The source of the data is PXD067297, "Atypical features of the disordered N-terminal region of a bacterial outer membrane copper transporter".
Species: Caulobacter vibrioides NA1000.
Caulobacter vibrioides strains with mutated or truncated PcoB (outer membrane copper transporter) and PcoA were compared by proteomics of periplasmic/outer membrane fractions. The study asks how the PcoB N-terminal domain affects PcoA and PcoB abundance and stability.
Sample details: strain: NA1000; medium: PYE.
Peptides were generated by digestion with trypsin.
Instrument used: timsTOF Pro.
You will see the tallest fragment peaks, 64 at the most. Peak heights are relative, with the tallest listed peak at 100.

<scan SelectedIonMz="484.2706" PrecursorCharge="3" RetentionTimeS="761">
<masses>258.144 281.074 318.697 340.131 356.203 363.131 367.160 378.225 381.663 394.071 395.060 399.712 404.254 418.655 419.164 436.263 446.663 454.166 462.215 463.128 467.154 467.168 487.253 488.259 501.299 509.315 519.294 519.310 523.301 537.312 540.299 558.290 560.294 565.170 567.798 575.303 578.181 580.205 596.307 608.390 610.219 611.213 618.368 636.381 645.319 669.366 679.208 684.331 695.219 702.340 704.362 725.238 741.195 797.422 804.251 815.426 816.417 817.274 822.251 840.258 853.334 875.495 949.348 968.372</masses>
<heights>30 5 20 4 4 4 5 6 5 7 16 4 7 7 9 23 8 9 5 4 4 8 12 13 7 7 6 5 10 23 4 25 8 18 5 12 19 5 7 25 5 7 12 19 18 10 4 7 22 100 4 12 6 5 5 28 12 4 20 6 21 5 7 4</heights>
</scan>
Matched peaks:
  487.253 y5
  558.290 y6
  645.319 y7
  702.340 y8
  815.426 y9
  669.366 y14^2+
  436.263 b4
  537.312 b5
  636.381 b6
  318.697 b6^2+
  258.144 y2-18
  684.331 y8-18
  797.422 y9-18
  567.798 y12-18^2+
  596.307 y13-18^2+
  519.310 b5-18
  618.368 b6-18
  875.495 b9-18
  608.390 a6
Match: LKGHTVIGSAGGPEK (confident)
Mods: none
Calculated mass: 1449.7940 Da
Mass error: -2.8 ppm
Bond coverage: 8 of 14
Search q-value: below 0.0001
Source protein: NAD/NADH-dependent eicosanoid dehydrogenase (CCNA_02095, A0A0H3C864)
Protein's organism: Caulobacter vibrioides
Precursor neutral mass: 1449.790 Da